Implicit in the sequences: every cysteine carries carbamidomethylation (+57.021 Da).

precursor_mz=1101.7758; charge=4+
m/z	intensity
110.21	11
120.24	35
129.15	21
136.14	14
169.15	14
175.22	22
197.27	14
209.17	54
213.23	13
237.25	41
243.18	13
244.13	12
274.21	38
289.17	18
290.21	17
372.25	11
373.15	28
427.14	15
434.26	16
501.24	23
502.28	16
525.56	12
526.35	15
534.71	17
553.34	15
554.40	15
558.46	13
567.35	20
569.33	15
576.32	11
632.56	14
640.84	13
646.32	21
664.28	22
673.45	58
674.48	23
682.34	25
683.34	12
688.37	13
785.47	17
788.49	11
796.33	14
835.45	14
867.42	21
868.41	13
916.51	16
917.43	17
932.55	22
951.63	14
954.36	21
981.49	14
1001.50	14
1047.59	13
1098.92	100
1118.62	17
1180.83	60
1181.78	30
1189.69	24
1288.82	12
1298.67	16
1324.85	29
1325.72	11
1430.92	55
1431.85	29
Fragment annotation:
120.24: imm. F
136.14: imm. Y
175.22: y(1)+
209.17: a(2)+
237.25: b(2)+
274.21: y(2)+
434.26: b(8)++
534.71: b(10)++
553.34: b(5)+
664.28: b(6)-H2O+
673.45: y(6)+
674.48: y(6)+ isotope
682.34: b(6)+
683.34: b(6)+ isotope
788.49: y(7)+
796.33: b(7)+
835.45: b(22)+++
867.42: b(8)+
868.41: b(8)+ isotope
917.43: y(8)+
951.63: y(16)++
954.36: y(24)+++
981.49: b(9)+
1098.92: y(19)++
1180.83: y(20)++
1298.67: b(12)+
1324.85: y(22)++
1430.92: y(24)++
Peptide candidates:
1) HVANMENANSTEFVPDCKYPVVALITEWRDEN[Deamidated]GNVEVR, 90%
2) HVANMENANSTEFVPDCKYPVVALITEWRDENGN[Deamidated]VEVR, 5%
The peaks do not settle the modification site.
PTMs: deamidation on N32 | Monoisotopic mass: 4403.0587 Da | Precursor mass error: +3.5 ppm | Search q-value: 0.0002 | Source protein: CTP synthase (pyrG, P0A7E7)

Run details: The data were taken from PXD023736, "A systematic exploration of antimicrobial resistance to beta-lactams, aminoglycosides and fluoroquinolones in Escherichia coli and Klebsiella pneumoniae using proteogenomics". Source species: Escherichia coli. Sample details: material: cell pellet; medium: Mueller-Hinton II broth; time: overnight culture. Digestion of the proteins employed trypsin. Note that the data were acquired on Orbitrap Fusion Lumos with HCD fragmentation. Fragment tolerance: 0.5 m/z.